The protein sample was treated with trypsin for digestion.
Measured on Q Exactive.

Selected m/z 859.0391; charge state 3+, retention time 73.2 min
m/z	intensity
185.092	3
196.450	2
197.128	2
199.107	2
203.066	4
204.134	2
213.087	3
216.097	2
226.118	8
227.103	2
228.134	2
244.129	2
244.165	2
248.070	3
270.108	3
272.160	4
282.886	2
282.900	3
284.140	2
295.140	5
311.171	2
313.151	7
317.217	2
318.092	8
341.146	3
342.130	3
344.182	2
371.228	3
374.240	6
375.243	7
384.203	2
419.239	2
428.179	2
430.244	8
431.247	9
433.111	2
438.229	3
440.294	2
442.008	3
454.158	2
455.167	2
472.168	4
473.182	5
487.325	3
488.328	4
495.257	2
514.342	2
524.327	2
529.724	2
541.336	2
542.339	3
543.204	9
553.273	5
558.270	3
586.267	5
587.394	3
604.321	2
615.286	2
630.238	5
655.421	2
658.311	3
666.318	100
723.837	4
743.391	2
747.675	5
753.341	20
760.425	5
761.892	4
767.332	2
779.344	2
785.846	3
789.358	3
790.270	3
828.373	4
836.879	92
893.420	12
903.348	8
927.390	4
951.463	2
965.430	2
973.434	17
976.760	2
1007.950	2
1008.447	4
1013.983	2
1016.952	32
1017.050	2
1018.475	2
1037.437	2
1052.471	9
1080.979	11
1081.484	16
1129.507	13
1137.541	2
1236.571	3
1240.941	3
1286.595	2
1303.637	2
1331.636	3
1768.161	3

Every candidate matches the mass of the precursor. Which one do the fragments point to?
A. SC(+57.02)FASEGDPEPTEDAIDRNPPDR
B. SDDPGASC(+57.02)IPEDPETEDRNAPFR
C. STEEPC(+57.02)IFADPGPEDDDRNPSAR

B, i.e. SDDPGASC(+57.02)IPEDPETEDRNAPFR.

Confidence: 99%
Peak assignments:
- DP-CO internal, 185.09
- PE-CO internal, 199.11
- b2, 203.07
- DP internal, 213.09
- GAS internal, 216.10
- PGA internal, 226.12
- PE internal, 227.10
- SC(+57.02) internal, 248.07
- DPG internal, 270.11
- PGAS internal, 313.15
- b3, 318.09
- DPGA internal, 341.15
- PED internal, 342.13
- y3, 419.24
- y7 2+, 438.23
- b5-H2O, 454.16
- b5, 472.17
- PGASC(+57.02) internal, 473.18
- b6, 543.20
- y9 2+, 553.27
- PGASC(+57.02)I internal, 586.27
- y5, 604.32
- b7, 630.24
- y11 2+, 666.32
- y12 2+, 723.84
- y6-NH3, 743.39
- y20 3+, 753.34
- y6, 760.43
- y13-H2O 2+, 779.34
- b8, 790.27
- y14-NH3 2+, 828.37
- y14 2+, 836.88
- y15 2+, 893.42
- b9, 903.35
- y16 2+, 973.43
- y17-H2O 2+, 1007.95
- y17-NH3 2+, 1008.45
- y17 2+, 1016.95
- y18 2+, 1052.47
- y19 2+, 1080.98
- y19 2+ isotope, 1081.48
- y20 2+, 1129.51
- y11, 1331.64